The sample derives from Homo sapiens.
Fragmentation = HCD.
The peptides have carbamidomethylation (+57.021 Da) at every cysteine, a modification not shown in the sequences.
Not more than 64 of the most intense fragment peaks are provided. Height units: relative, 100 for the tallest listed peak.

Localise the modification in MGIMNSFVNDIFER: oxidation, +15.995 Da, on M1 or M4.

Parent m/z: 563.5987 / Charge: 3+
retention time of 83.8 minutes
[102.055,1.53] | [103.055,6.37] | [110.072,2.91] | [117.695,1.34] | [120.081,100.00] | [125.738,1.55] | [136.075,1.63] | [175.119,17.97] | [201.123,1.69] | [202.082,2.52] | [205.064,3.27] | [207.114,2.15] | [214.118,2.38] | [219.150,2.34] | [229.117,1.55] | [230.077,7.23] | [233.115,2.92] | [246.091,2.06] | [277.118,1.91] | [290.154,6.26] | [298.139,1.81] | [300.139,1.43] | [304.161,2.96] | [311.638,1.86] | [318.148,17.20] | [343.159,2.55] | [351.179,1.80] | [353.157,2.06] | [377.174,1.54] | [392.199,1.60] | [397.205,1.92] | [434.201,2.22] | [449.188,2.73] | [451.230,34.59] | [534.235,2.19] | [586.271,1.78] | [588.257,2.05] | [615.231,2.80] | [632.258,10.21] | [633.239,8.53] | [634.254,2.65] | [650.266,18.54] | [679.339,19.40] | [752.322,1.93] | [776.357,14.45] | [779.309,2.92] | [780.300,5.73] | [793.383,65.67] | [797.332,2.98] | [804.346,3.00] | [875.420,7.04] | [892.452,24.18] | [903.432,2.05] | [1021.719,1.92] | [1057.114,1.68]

The site turns out to be M1: M[Oxidation]GIMNSFVNDIFER. Checked against b2 at 205.064 and b3 at 318.148: M1 fits, no fit for M4.

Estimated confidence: 99%
Ion assignments: 120.081: imm. F; 793.383: y6; 451.230: y3; 892.452: y7; 679.339: y5; 650.266: b6; 175.119: y1; 318.148: b3; 776.357: y6-NH3; 632.258: b6-H2O; 633.239: b6-NH3; 230.077: int(ND); 875.420: y7-NH3; 290.154: a3; 780.300: b7-NH3; 205.064: b2; 797.332: b7; 304.161: y2; 449.188: b4; 343.159: int(NDI); 202.082: int(NS); 214.118: int(VN); 434.201: y3-NH3; 246.091: int(MN); 277.118: int(FE); 201.123: int(DI-CO); 229.117: int(DI); 102.055: imm. E; 300.139: b3-H2O